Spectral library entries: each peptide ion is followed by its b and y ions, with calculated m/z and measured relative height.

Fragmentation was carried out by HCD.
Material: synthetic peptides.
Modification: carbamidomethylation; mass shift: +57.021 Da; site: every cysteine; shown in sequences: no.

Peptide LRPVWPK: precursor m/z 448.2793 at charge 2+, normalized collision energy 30
- 147.113;15 y1
- 244.166;76 y2
- 270.192;14 b2
- 313.687;1 y5++
- 326.700;8 b5++
- 367.245;1 b3
- 375.227;2 b6++
- 391.737;1 y6++
- 430.245;8 y3
- 466.314;30 b4
- 529.313;1 y4
- 626.366;10 y5
- 652.393;100 b5
- 749.446;1 b6
- 782.467;1 y6

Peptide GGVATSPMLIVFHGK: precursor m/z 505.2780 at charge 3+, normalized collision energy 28
- 115.050;4 b2
- 147.113;13 y1
- 204.134;11 y2
- 214.119;45 b3
- 285.156;10 b4
- 341.193;13 y3
- 488.262;34 y4
- 521.299;100 y9++
- 564.815;44 y10++
- 587.330;41 y5
- 615.339;36 y11++
- 650.858;64 y12++
- 700.414;33 y6
- 813.498;20 y7
- 944.539;7 y8
- 1041.591;23 y9

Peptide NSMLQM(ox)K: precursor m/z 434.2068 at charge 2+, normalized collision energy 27
- 147.113;100 y1
- 202.082;31 b2
- 294.148;21 y2
- 333.123;13 b3
- 333.669;4 y5++
- 422.207;21 y3
- 535.291;73 y4
- 574.265;15 b5
- 666.331;47 y5
- 753.363;24 y6

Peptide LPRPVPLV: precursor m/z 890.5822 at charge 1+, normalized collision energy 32
- 211.144;34 b2
- 328.223;84 y3
- 367.245;100 b3
- 524.344;27 y5
- 563.366;32 b5
- 680.445;51 y6
- 773.503;28 b7

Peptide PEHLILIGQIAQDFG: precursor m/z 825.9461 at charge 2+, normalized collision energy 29
- 223.108;35 y2
- 338.135;9 y3
- 364.162;17 b3
- 408.753;6 b7++
- 466.193;15 y4
- 477.246;49 b4
- 501.293;28 b9++
- 537.230;14 y5
- 557.835;15 b10++
- 590.330;64 b5
- 703.414;100 b6
- 714.896;24 b13++
- 816.498;67 b7
- 835.394;9 y8
- 873.519;20 b8
- 948.479;7 y9
- 1001.578;60 b9
- 1114.662;36 b10
- 1185.699;25 b11
- 1313.758;10 b12

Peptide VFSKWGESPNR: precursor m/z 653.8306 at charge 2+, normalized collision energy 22
- 247.144;18 b2
- 334.176;14 b3
- 386.215;11 y3
- 462.271;27 b4
- 473.247;34 y4
- 487.246;24 y8++
- 530.762;79 y9++
- 602.289;8 y5
- 604.296;33 y10++
- 648.350;31 b5
- 659.311;79 y6
- 705.372;5 b6
- 834.414;23 b7
- 845.390;100 y7
- 921.446;7 b8
- 973.485;10 y8
- 1060.517;26 y9

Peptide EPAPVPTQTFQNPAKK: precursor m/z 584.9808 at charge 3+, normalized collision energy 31
- 147.113;4 y1
- 227.103;1 b2
- 275.208;1 y2
- 298.140;1 b3
- 416.737;1 y7++
- 443.298;4 y4
- 467.261;1 y8++
- 494.261;1 b5
- 531.291;3 y9++
- 557.341;2 y5
- 581.814;6 y10++
- 630.341;100 y11++
- 679.875;9 y12++
- 685.399;4 y6
- 728.401;15 y13++
- 763.920;10 y14++
- 820.420;2 b8
- 832.468;4 y7
- 933.515;6 y8
- 1061.574;3 y9
- 1162.621;2 y10
- 1259.674;6 y11

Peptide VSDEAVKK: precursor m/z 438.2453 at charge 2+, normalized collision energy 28
- 147.113;12 y1
- 187.108;24 b2
- 275.208;10 y2
- 302.135;3 b3
- 345.195;4 y6++
- 374.276;3 y3
- 388.711;29 y7++
- 445.313;8 y4
- 502.214;9 b5
- 574.356;12 y5
- 601.283;1 b6
- 689.383;52 y6
- 776.415;100 y7

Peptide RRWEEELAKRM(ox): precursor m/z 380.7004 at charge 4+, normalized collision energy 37
- 157.108;4 b2++
- 166.053;2 y1
- 225.628;1 y3++
- 250.148;2 b3++
- 261.147;2 y4++
- 313.210;3 b2
- 314.669;31 b4++
- 317.689;1 y5++
- 322.154;6 y2
- 379.191;68 b5++
- 443.712;100 b6++
- 450.249;12 y3
- 452.249;2 b10+++
- 499.289;1 b3
- 500.254;13 b7++
- 521.286;10 y4
- 535.773;6 b8++
- 599.820;3 b9++
- 628.331;1 b4
- 634.370;1 y5
- 757.374;2 b5
- 886.417;2 b6

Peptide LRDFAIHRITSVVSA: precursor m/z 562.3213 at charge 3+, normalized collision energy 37
- 177.087;94 y2
- 270.192;6 b2
- 385.219;9 b3
- 505.288;14 b8++
- 612.354;7 b10++
- 655.870;76 b11++
- 676.388;14 y7
- 705.404;100 b12++
- 716.409;8 b6
- 754.938;28 b13++
- 798.454;7 b14++